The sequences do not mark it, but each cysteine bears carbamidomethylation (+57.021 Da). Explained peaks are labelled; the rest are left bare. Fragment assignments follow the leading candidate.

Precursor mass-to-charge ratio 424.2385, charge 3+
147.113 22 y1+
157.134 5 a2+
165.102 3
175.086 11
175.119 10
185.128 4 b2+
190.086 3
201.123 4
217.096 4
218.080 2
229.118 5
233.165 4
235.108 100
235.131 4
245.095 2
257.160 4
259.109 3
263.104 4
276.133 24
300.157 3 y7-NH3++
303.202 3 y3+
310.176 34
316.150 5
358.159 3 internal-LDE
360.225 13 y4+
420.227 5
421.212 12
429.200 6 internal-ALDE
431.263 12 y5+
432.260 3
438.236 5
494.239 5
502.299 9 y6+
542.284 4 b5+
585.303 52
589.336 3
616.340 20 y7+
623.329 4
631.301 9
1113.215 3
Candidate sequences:
1) LALDEINAAGGVK | 0.99
Formula: C55H95N15O19; Precursor error: +0.6 ppm; Bond coverage: 8 of 12; From protein: Ethanolamine utilization protein EutJ (B9G79_02545, A0A1Z3N4X3); Organism: Bdellovibrio bacteriovorus; Precursor neutral mass: 1269.694 Da

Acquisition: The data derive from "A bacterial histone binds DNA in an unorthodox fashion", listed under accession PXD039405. Recorded for this sample: organism: Bdellovibrio bacteriovorus; material: cells; extract: whole cell extract; method: Q Exactive, HCD, 120 min gradient. Enzymatic digestion was performed using trypsin. Precursors were fragmented using HCD.